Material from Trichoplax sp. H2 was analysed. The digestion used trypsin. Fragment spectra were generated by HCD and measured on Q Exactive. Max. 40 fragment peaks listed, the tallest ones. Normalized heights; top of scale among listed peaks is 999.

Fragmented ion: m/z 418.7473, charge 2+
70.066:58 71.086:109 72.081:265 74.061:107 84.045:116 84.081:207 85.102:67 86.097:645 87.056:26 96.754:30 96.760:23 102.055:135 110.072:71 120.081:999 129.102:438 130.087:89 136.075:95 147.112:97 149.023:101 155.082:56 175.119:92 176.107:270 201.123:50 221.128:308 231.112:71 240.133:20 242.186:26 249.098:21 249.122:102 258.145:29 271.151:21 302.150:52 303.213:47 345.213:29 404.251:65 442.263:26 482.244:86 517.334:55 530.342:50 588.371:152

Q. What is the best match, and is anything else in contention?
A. FTALKEK (confidence 99%)

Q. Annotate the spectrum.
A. 147.112 is y1; 404.251 is y3; 517.334 is y4; 588.371 is y5; 345.213 is y6^2; 249.122 is b2; 129.102 is y1-18; 130.087 is y1-17; 258.145 is y2-18; 231.112 is b2-18; 302.150 is b3-18; 221.128 is a2; 242.186 is internal LK; 442.263 is internal ALKE; 74.061 is imm. T; 84.045 is imm. E-18; 84.081 is imm. K-17; 86.097 is imm. L/I; 102.055 is imm. E; 120.081 is imm. F

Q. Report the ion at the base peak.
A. m/z 120.081 is imm. F: the immonium ion of phenylalanine.

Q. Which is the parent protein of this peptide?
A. Elongation factor 1-alpha (ef1a, Q7YTV4, Trichoplax adhaerens), residues 372 to 378; the same sequence is also encoded elsewhere (other genes: 1).